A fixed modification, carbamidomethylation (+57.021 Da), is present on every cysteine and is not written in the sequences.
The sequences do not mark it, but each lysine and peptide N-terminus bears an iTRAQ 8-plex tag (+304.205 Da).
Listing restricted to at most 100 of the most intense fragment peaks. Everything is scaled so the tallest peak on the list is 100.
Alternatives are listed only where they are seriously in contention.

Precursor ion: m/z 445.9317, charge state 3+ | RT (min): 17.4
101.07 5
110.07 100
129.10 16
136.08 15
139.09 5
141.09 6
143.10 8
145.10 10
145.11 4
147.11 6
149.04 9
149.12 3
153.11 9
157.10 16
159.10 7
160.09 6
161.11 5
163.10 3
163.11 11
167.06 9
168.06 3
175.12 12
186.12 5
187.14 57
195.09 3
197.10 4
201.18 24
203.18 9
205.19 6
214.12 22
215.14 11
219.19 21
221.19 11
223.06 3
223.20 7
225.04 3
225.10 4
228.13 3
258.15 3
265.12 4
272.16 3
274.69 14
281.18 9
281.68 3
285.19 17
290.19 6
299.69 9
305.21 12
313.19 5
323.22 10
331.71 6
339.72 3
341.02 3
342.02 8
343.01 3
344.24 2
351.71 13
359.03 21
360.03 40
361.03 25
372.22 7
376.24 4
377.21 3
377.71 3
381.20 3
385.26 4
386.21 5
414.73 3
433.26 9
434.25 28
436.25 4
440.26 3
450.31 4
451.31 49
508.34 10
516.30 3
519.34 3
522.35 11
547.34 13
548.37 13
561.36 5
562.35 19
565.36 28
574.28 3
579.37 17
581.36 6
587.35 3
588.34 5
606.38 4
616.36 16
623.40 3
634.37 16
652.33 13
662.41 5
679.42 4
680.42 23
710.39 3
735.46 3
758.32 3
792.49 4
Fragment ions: 110.07 (imm. H) | 451.31 (y1) | 565.36 (y3) | 434.25 (b1) | 634.37 (b3) | 616.36 (b3-18) | 351.71 (y4(2+)) | 547.34 (b2) | 508.34 (y2) | 386.21 (b4(2+)) | 606.38 (a3) | 377.21 (b4-18(2+)) | 519.34 (a2) | 414.73 (b5(2+))
Interpretation: ELSHGGK [probable]
Modifications: only the fixed ones | Formula: C44[13C]14H98N16[15N]2O17 | Calculated mass: 1334.7768 Da | Precursor error: -2.6 ppm | Cleavages seen: 6 of 6 | Residues the ladder does not order: none

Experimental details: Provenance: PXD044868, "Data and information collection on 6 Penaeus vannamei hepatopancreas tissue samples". This sample is of Penaeus vannamei origin. Experimental condition: material: hepatopancreas; treatment: white spot syndrome virus infection; time: 12 h post infection. Proteolysis: trypsin. Spectra from Q Exactive HF.